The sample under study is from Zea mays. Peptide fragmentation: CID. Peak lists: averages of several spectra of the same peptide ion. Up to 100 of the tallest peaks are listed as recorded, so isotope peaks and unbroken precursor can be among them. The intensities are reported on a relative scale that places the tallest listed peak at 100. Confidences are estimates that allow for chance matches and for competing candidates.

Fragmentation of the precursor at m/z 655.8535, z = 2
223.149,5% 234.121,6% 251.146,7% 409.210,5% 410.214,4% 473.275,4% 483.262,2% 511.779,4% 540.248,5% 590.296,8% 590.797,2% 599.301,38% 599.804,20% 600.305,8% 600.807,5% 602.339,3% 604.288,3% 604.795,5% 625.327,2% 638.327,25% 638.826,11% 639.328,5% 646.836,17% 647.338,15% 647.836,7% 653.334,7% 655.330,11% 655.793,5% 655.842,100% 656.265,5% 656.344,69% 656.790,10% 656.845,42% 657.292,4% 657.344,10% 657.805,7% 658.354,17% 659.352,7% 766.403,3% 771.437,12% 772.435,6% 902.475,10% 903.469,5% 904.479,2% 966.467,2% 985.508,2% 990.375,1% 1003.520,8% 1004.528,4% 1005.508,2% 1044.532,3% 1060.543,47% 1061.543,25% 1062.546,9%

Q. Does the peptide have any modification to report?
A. No, nothing to report.

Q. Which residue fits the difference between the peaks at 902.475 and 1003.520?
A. Gap of 101.045 observed, consistent with residue mass 101.048 for threonine (T).

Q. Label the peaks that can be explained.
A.
473.275 y4
658.354 y6
771.437 y7
902.475 y8
1003.520 y9
1060.543 y10
599.301 y11^2
251.146 b2
409.210 b4
540.248 b5
653.334 b6
966.467 b9
985.508 y9-18
590.296 y11-18^2
223.149 a2
646.836 parent-18^2
655.842 parent^2
590.797 y11-18^2 isotope
599.804 y11^2 isotope
600.305 y11^2 2nd isotope
600.807 y11^2 3rd isotope
647.338 parent-18^2 isotope
647.836 parent-18^2 2nd isotope
656.344 parent^2 isotope
656.845 parent^2 2nd isotope
657.344 parent^2 3rd isotope
659.352 y6 isotope
772.435 y7 isotope
903.469 y8 isotope
904.479 y8 2nd isotope
1004.528 y9 isotope
1061.543 y10 isotope
1062.546 y10 2nd isotope

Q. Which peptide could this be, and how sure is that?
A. LHGTMIGQQAVR
Assignment confidence: very strong

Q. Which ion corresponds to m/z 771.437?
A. The peak at m/z 771.437 is y7: the last 7 residues (IGQQAVR), charge 1+.